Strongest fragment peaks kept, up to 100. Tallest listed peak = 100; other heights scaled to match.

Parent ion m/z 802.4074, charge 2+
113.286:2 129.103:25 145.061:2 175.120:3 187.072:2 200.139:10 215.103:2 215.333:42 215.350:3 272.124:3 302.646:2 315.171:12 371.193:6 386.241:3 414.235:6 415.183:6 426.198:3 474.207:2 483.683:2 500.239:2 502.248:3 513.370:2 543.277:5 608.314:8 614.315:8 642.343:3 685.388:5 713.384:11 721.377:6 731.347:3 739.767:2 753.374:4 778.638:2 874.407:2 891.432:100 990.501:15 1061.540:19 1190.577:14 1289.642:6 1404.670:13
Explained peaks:
- 175.120: y1 +R
- 608.314: y5
- 891.432: y8 +PGE
- 990.501: y9 +V
- 1061.540: y10 +A
- 1190.577: y11 +E
- 1289.642: y12 +V
- 1404.670: y13 +D
- 200.139: b2 +AK
- 414.235: b4 +DV
- 543.277: b5 +E
- 614.315: b6 +A
- 713.384: b7 +V
- 874.407: y8-NH3
- 386.241: a4
- 685.388: a7
- 187.072: int. GE
- 215.103: int. DV
- 415.183: int. DVEA
First choice: AKDVEAVPGEGFQTR (99%)
Chemical formula: C69H110N20O24; Mass error: +0.0 ppm; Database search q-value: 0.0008; Precursor neutral mass: 1602.800 Da; Order not fixed by the main ion series: A1-K2, P8-E10, G11-T14

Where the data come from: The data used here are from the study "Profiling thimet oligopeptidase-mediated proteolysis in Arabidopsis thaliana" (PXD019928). Organism of origin: Arabidopsis thaliana. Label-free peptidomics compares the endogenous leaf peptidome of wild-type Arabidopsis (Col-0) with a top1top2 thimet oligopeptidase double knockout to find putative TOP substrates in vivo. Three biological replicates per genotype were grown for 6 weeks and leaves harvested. The sample: strain: Col-0; material: leaf (rosette); genotype: wild type; time: 6 weeks; extract: TCA/acetone extract, SCX peptide enrichment. Enzymatic digestion was performed using trypsin. MS instrument: Q Exactive HF-X.